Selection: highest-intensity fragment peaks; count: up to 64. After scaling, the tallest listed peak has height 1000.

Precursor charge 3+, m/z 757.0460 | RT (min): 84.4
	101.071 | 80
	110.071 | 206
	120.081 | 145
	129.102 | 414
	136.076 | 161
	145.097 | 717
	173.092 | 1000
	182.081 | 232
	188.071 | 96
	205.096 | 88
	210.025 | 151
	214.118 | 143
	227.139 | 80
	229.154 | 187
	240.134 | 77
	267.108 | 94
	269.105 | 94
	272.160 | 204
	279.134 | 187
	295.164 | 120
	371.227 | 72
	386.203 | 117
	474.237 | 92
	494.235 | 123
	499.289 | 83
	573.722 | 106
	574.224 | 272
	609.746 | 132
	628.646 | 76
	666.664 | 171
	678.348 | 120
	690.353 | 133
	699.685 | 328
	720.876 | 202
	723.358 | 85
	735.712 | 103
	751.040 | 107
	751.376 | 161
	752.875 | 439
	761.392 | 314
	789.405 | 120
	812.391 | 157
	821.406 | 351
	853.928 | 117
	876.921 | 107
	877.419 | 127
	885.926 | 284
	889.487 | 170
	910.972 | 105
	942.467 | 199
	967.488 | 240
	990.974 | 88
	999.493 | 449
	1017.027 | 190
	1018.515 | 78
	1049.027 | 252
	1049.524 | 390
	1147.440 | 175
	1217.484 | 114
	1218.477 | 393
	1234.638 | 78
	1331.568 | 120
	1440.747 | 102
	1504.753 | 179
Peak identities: 205.10: y1 +W, 690.35: y5, 761.39: y6 +A, 889.49: y7 +K, 1504.75: y12, 752.88: y12^2+, 821.41: y13^2+ +H, 885.93: y14^2+ +E, 942.47: y15^2+ +L, 999.49: y16^2+ +N, 666.66: y16^3+, 1049.03: y17^2+ +V, 699.69: y17^3+, 723.36: y18^3+ +A, 173.09: b2 +TA, 272.16: b3 +V, 386.20: b4 +N, 499.29: b5 +L, 1440.75: y12-64, 720.88: y12-64^2+, 789.41: y13-64^2+, 853.93: y14-64^2+, 876.92: y14-18^2+, 877.42: y14-17^2+, 967.49: y16-64^2+, 990.97: y16-17^2+, 1017.03: y17-64^2+, 145.10: a2, 735.71: prec-64^3+, 751.04: prec-18^3+, 751.38: prec-17^3+, 214.12: int(VN), 267.11: int(EH), 371.23: int(LEK), 494.24: int(NLEH), 110.07: Imm-H, 1049.52: y17^2+ iso1
Possible peptides:
1. TAVNLEHPEM(+15.99)LEKASRELW	0.99
Mods: oxidation on M10; Backbone bonds with an ion: 11 of 18; Neutral mass: 2268.116 Da; Residues the ladder does not order: P8-E12, S15-L18

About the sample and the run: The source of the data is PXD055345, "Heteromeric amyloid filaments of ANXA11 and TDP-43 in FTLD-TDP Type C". The biological source of the sample is Homo sapiens. The proteins had been digested by chymotrypsin. Measured on Q Exactive Plus (HCD).